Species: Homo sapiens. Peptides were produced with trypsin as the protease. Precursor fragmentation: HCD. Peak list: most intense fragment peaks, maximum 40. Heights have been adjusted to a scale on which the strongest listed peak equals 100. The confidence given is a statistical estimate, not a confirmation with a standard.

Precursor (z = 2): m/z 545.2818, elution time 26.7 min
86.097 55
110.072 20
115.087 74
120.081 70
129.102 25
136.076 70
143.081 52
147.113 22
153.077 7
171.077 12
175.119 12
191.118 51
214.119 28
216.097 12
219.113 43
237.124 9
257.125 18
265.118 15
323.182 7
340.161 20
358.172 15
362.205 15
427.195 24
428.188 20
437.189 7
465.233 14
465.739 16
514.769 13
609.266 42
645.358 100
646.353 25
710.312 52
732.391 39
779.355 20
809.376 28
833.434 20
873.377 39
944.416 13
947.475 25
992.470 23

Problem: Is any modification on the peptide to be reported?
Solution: Yes, modified as follows: carbamylation on the N-terminus.

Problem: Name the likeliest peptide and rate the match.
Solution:
  [Carbamyl]-VNTSPSVNTK [99%]

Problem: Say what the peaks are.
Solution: 645.358 is y6, 115.087 is a1, 143.081 is b1, 732.391 is y7, 129.102 is y1-H2O, 947.475 is y9, 427.195 is b4-H2O, 147.113 is y1, 340.161 is b3-H2O, 833.434 is y8, 257.125 is b2, 465.739 is y9-H2O^2+ iso1, 358.172 is b3, 362.205 is y3, 465.233 is y9-H2O^2+, 323.182 is y6^2+

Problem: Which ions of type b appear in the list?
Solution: b1, b2 and b3.

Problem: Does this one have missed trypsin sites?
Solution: No missed sites.

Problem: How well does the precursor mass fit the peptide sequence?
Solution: Against the calculated m/z of 545.2804, the error is +2.6 ppm.